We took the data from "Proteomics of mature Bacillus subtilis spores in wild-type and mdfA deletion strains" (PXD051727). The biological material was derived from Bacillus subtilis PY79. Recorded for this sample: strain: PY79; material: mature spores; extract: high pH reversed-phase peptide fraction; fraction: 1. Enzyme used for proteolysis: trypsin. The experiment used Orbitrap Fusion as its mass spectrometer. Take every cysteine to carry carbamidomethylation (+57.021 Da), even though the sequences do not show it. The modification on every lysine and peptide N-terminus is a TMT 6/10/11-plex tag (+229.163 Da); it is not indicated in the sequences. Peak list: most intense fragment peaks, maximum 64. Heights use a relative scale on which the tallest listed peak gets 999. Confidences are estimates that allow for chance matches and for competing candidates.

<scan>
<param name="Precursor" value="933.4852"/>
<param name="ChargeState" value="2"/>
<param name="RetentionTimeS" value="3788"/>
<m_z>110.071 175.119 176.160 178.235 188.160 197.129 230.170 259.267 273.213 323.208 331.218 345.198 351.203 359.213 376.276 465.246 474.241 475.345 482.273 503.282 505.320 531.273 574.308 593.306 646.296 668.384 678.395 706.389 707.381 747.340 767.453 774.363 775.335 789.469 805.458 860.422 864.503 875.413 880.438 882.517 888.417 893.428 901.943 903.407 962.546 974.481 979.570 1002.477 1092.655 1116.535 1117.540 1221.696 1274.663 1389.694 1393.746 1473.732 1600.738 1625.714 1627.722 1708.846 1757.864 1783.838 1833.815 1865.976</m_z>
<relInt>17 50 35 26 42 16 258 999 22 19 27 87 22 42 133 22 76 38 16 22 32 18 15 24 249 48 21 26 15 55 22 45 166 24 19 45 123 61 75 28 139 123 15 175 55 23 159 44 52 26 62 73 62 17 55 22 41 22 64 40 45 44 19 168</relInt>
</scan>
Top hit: DWDQEVPVYEK
P(correct): 99%
Competing matches: nothing close
Modifications: only the fixed ones
Error: -2.9 ppm
Share of listed intensity explained: 27%
Bonds covered: 9 of 10
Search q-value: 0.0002
Taxon: Bacillus subtilis
Precursor neutral mass: 1864.956 Da
Stretches of unproven order: D3-Q4
Peaks accounted for:
- y1, 376.28
- y2, 505.32
- y3, 668.38
- y4, 767.45
- y5, 864.50
- b1, 345.20
- b2, 531.27
- b4, 774.36
- b5, 903.41
- b6, 1002.48
- a2, 503.28
- a5, 875.41
- a6, 974.48
- precursor, 1865.98
- tag ion, 230.17
Looks chimeric with: EDGDELPPGVNQLVR [z=2] - y1 175.12, b2 474.24, b5 775.34, y8 882.52, b6 888.42, y9 979.57, y10 1092.66, y11 1221.70, y13 1393.75